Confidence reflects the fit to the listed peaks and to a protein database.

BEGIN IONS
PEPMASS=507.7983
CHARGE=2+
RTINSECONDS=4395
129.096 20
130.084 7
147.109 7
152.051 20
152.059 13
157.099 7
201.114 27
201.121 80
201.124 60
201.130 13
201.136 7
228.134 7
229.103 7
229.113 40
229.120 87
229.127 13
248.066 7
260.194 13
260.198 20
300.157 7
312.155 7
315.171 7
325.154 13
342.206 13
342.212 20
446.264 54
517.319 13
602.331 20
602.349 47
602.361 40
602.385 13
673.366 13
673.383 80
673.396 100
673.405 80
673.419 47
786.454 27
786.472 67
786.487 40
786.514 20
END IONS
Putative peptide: DLLAGVGELK, 99%
PTMs: none
Elemental formula: C45H79N11O15
Theoretical neutral mass: 1013.5757 Da
Mass error: +6.2 ppm
Share of listed intensity explained: 38%
Cleavages seen: 5 of 9
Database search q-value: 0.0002
From protein: Glycine--tRNA ligase (CHLRE_05g233800v5, A0A2K3DRT1)
Protein positions: 199-208
Protein's organism: Chlamydomonas reinhardtii
Observed mass: 1013.582 Da
Interpreted peaks: 229.120 = b2, 673.383 = y7, 786.472 = y8, 201.124 = a2, 446.264 = y4, 602.349 = y6, 260.198 = y2, 342.206 = b3, 130.084 = y1-NH3, 228.134 = internal-AGV, 300.157 = internal-GEL

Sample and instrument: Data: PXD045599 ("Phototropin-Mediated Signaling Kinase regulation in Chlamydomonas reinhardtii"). Sample species: Chlamydomonas reinhardtii. Digested with trypsin. Instrument for these spectra: TripleTOF 5600.